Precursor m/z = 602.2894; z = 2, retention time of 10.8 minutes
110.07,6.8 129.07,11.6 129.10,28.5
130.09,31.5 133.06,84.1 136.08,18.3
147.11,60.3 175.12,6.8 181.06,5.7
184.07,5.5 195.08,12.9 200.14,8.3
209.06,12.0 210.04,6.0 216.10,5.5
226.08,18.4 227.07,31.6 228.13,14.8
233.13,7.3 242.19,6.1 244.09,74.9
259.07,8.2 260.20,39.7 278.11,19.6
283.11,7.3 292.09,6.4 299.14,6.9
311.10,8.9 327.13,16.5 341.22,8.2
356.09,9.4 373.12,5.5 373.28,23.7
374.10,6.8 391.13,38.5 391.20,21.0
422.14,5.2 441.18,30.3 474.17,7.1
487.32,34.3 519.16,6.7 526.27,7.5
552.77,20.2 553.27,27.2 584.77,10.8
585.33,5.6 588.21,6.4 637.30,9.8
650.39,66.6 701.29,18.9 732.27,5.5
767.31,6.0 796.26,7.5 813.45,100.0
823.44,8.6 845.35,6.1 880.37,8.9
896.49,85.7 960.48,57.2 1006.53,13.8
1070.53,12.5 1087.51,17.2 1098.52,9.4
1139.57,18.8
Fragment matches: y1 (147.11), y2 (260.20), y3 (373.28), y4 (487.32), y5 (650.39), y6 (813.45), y7 (960.48), b2 (244.09), b3 (391.13), y1-H2O (129.10), y1-NH3 (130.09), y2-H2O (242.19), y7-CH4SO (896.49), b2-H2O (226.08), b2-NH3 (227.07), b3-CH4SO (327.13), b3-H2O (373.12), b3-NH3 (374.10), a2 (216.10), NL-CO internal (200.14), NL internal (228.13), YN internal (278.11), M[+15.9949]Y-CO internal (283.11), M[+15.9949]Y internal (311.10), NLL internal (341.22), YNL internal (391.20), YYN internal (441.18), M[+15.9949]YY internal (474.17), M[+15.9949]YYN internal (588.21), immonium Y (136.08)
Candidates:
- DQM[+15.9949]YYNLLK: high, 99%
Mods: oxidation on M3
Molecular formula: C54H82N12O17S
Mass error: +0.1 ppm
Intensity explained: 68%
Bond coverage: 7 of 8
Neutral mass: 1202.564 Da

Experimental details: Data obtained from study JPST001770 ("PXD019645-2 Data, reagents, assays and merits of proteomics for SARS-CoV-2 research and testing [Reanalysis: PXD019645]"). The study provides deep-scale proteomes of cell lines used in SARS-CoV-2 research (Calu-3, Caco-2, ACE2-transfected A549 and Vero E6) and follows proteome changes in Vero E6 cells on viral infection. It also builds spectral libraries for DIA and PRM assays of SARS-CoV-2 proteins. Enzyme used for proteolysis: trypsin. Instrument for these spectra: Orbitrap Fusion Lumos.